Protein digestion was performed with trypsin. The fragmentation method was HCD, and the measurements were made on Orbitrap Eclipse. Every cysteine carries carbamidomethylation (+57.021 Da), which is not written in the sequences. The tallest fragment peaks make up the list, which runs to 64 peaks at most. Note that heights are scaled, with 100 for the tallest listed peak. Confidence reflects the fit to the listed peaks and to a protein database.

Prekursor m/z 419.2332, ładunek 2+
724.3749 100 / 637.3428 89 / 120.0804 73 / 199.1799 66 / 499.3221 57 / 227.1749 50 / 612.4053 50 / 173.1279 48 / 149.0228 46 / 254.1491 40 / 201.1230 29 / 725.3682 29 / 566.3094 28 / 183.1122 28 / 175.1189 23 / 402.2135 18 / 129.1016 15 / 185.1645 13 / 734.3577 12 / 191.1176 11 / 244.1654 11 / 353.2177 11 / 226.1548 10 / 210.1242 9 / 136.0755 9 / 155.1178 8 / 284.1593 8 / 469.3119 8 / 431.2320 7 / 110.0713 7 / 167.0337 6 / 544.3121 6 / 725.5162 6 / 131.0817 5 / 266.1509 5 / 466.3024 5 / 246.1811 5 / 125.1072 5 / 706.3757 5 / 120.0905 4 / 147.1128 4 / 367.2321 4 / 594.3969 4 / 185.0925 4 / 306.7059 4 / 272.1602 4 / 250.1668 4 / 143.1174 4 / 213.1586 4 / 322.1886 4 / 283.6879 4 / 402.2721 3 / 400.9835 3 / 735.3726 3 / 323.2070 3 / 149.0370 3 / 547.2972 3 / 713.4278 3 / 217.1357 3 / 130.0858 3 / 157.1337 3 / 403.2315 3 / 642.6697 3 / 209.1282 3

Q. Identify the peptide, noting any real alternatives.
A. {"LSAFPFR": 0.99}

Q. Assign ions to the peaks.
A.
120.0804 → immonium F
173.1279 → a2
175.1189 → y1
183.1122 → b2-H2O
201.1230 → b2
244.1654 → a3
254.1491 → b3-H2O
272.1602 → b3
322.1886 → y2
402.2135 → y3-NH3
566.3094 → y4
637.3428 → y5
706.3757 → y6-H2O
724.3749 → y6

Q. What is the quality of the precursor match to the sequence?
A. Calculated m/z: 419.2345; error: -3.1 ppm.

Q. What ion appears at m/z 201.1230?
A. The ion b2 gives the peak at m/z 201.1230; it corresponds to the first 2 residues (LS), charge 1+.

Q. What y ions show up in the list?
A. y1, y2, y4, y5 and y6.